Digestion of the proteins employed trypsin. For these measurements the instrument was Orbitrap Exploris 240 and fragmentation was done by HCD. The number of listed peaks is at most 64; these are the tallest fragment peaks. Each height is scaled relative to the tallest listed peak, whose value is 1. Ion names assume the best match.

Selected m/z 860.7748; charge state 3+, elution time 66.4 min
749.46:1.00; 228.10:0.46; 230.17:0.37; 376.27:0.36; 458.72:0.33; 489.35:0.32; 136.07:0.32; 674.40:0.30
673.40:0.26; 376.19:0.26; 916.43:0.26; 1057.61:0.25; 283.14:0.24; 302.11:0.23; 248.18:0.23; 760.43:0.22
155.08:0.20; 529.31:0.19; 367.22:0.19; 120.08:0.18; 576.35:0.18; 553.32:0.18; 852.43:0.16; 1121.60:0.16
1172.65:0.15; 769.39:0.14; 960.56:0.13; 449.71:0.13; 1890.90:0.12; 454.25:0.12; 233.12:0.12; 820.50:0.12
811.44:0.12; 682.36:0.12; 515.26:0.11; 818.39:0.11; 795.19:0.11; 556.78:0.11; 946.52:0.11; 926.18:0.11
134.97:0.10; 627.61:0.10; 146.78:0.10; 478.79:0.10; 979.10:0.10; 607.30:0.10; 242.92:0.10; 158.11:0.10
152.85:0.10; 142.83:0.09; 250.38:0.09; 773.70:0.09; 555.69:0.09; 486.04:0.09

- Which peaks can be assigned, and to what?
  376.27: y1
489.35: y2
749.46: y4
820.50: y5
1121.60: y8
367.22: b1
454.25: b2
553.32: b3
682.36: b4
769.39: b5
916.43: b6
458.72: b6^2
515.26: b7^2
960.56: y7-CH4SO
1057.61: y8-CH4SO
376.19: b5-H2O^2
852.43: b6-CH4SO
449.71: b6-H2O^2
556.78: b8-H2O^2
607.30: b9-H2O^2
155.08: int. PG
302.11: int. PGM[Oxidation]
136.07: imm(Y)
230.17: tag ion

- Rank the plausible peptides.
  1. [TMT6plex]-HSVESM[Oxidation]ITTLDPGM[Oxidation]APYIK[TMT6plex] [99%]

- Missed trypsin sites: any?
  No.

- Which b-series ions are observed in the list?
  b1, b2, b3, b4, b5, b6 and b7.

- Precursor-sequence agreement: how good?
  The expected m/z is 860.7866, making the error -13.8 ppm.

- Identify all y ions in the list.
  y1, y2, y4, y5 and y8.